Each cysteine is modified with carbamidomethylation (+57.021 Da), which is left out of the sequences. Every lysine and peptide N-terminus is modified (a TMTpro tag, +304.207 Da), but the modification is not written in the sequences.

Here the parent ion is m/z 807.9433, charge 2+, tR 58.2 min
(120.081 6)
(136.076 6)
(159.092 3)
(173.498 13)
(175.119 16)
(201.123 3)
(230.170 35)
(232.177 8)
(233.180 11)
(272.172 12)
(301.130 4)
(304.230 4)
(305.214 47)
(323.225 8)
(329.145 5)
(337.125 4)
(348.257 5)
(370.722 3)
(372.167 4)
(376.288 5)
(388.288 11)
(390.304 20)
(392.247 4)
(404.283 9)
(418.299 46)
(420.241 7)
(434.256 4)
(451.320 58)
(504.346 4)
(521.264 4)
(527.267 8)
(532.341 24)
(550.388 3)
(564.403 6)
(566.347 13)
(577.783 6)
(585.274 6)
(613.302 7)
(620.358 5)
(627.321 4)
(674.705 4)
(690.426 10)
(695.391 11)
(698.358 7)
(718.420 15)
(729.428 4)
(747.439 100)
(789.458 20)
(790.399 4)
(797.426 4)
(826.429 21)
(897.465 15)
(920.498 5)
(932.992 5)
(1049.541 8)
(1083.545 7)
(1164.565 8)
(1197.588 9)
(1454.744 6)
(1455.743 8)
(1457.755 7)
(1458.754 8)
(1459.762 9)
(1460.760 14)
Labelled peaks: 159.09 Imm-W; 305.21 intact tag; 372.17 internal-NWA; 390.30 a1; 418.30 b1; 451.32 y1; 504.35 a2; 532.34 b2; 566.35 y2; 690.43 a3; 695.39 y3; 718.42 b3; 789.46 b4; 826.43 y4; 897.47 y5; 920.50 b5; 1049.54 b6; 1083.55 y6; 1164.57 b7; 1197.59 y7
Putative IDs:
- INWAMEDK (secure)
Modifications: only the fixed ones
Elemental formula: C60[13C]14H117N13[15N]4O20S
Monoisotopic mass: 1613.8733 Da
Precursor mass error: -0.7 ppm
Explained intensity: 46%
Bonds covered: 7 of 7
Observed mass: 1613.872 Da

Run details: Material from Rattus norvegicus was analysed. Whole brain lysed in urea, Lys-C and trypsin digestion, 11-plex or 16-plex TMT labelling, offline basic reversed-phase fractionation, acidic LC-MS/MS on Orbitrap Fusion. Conditions of this sample: material: whole brain. Digested with trypsin. MS instrument: Orbitrap Fusion | fragmentation: HCD.